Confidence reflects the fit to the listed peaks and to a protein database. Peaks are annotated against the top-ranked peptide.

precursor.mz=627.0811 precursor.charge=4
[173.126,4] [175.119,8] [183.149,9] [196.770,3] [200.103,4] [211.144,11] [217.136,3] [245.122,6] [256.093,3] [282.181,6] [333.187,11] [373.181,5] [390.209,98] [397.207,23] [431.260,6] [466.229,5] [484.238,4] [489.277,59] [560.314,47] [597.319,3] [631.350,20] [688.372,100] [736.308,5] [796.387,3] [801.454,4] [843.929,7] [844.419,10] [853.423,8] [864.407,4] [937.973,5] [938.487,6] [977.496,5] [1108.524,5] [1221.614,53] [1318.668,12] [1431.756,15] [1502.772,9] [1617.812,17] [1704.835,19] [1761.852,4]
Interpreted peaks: y1 (175.12) | y3 (333.19) | y4 (390.21) | y5 (489.28) | y6 (560.31) | y7 (631.35) | y8 (688.37) | y9 (801.45) | b6 (736.31) | b7 (864.41) | b8 (977.50) | b9 (1108.52) | b10 (1221.61) | b11 (1318.67) | b12 (1431.76) | b14 (1617.81) | b15 (1704.84) | b17++ (937.97) | y2-NH3 (245.12) | y4-NH3 (373.18) | b15-H2O++ (843.93) | b15-NH3++ (844.42) | internal LP-CO (183.15) | internal GAA (200.10) | internal LP (211.14) | internal PLA (282.18) | internal PLAD (397.21) | internal PLADS (484.24) | internal PLADSL (597.32)
Best match: SKEEFDKIMLPLADSLGAAVGASR (99%)
Theoretical neutral mass: 2504.2945 Da | Precursor error: +0.3 ppm | Share of listed intensity explained: 92% | Cleavages seen: 16 of 23 | Precursor neutral mass: 2504.295 Da

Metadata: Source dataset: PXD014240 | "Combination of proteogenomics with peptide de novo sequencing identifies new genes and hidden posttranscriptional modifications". The analysed material came from Sordaria macrospora. Experimental condition: strain: R19027 (wild type); genotype: wild type; genome: PRJNA391581; material: mycelium; time: 7 days; medium: BMM liquid medium; method: trypsin digestion, pH 8. Peptides were generated by digestion with trypsin.